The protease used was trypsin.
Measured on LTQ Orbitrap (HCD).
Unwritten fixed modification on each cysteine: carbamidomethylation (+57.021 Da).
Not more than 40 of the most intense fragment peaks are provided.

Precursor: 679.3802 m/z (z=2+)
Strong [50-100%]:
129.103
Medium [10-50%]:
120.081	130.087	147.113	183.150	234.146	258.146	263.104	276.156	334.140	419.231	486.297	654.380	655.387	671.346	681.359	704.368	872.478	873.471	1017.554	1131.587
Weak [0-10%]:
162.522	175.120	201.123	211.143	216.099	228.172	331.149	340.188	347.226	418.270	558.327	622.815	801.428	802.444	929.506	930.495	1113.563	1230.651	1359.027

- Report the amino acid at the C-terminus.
  K = lysine.

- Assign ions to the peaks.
  147.11  y1 +K
276.16  y2 +E
486.30  y4 +PI
654.38  y6 +PA
929.51  y9 +GAF
228.17  b2 +KV
704.37  b7
801.43  b8 +P
872.48  b9 +A
129.10  y1-H2O
130.09  y1-NH3
258.15  y2-H2O
1113.56  y11-NH3
211.14  b2-NH3
216.10  int SGA
340.19  int PIE
120.08  Imm-F

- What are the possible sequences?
  KVNSGAFPAPIEK (confidence 0.99)

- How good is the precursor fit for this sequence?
  The expected m/z is 679.3774, making the error +4.2 ppm.

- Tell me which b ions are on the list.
  b2, b7, b8 and b9.

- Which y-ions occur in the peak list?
  y1, y2, y4, y6 and y9.

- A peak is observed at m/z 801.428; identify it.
  The identity of the m/z 801.428 peak is b8: the first 8 residues (KVNSGAFP), charge 1+.